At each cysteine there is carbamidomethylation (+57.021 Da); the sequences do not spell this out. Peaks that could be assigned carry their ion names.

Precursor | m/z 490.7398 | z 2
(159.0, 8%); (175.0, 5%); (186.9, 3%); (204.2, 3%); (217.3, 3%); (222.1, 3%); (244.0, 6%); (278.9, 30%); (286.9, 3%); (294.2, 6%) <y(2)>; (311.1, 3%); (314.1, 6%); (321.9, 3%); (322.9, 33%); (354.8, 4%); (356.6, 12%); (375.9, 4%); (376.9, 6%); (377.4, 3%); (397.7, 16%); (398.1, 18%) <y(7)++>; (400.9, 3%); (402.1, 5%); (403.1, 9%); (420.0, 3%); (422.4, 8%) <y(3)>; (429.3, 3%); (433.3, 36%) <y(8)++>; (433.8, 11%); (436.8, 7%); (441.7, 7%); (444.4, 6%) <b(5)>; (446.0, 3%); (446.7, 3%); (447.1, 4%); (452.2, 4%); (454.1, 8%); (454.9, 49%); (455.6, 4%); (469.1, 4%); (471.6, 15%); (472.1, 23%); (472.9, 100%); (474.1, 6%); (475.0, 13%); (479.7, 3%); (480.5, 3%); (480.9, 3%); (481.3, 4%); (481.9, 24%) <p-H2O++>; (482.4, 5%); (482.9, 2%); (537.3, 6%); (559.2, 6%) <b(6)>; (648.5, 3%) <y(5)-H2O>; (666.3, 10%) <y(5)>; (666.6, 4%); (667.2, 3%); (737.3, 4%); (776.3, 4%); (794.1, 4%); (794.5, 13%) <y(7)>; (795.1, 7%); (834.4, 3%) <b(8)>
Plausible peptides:
- DAGAEDKFK (high, 99%)
Modifications: none; Molecular formula: C42H65N11O16; Mass error: +4.0 ppm; Matched intensity: 21%; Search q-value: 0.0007

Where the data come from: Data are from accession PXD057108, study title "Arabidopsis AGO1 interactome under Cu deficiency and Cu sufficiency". Sample source (organism): Arabidopsis thaliana. Sample conditions: strain: Col-0; material: seedlings; time: 12 days growth; extract: Strep-Tactin affinity purification of TST-AGO1 complexes. The protease here was trypsin. Mass spectrometer: Orbitrap Fusion. Fragmentation method: CID. MS2 resolution: low (0.5 m/z tolerance).